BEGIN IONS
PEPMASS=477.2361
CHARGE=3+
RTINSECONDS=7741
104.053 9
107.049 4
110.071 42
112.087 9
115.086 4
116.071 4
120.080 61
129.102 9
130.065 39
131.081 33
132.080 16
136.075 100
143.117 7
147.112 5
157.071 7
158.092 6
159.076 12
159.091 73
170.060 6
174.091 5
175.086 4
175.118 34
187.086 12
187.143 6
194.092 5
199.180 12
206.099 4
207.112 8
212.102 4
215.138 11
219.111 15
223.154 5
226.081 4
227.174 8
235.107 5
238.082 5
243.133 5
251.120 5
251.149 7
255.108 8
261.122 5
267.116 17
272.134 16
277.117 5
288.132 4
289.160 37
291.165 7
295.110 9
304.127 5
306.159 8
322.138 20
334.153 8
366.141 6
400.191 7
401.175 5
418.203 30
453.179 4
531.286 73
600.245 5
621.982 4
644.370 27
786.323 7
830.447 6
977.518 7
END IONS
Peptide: SAYMFWLLENR, near certain
Mods: none; Error: +0.3 ppm; Explained intensity: 72%; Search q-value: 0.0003; Precursor neutral mass: 1428.686 Da; Stretches of unproven order: S1-A2
Identified fragments:
ion	m/z
immonium M	104.053
immonium R-NH3	112.087
immonium F	120.080
a2+	131.081
immonium Y	136.075
y1-NH3+	158.092
b2+	159.076
immonium W	159.091
y1+	175.118
LL-CO internal	199.180
AY-CO internal	207.112
LE-CO internal	215.138
LL internal	227.174
AY internal	235.107
LE internal	243.133
YM-CO internal	267.116
y2-NH3+	272.134
y2+	289.160
YM internal	295.110
b3-H2O+	304.127
FW-CO internal	306.159
b3+	322.138
FW internal	334.153
y3-H2O+	400.191
y3-NH3+	401.175
y3+	418.203
b4+	453.179
y4+	531.286
b5+	600.245
y5+	644.370
b6+	786.323
y6+	830.447
y7+	977.518

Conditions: Sample from Brugia malayi. The sample: material: microfilariae; time: microfilariae; treatment: PNGase F deglycosylation in 18O water; extract: total tryptic peptides (no enrichment). Proteolysis was carried out with trypsin. MS2 spectra: HCD, acquired on Q Exactive.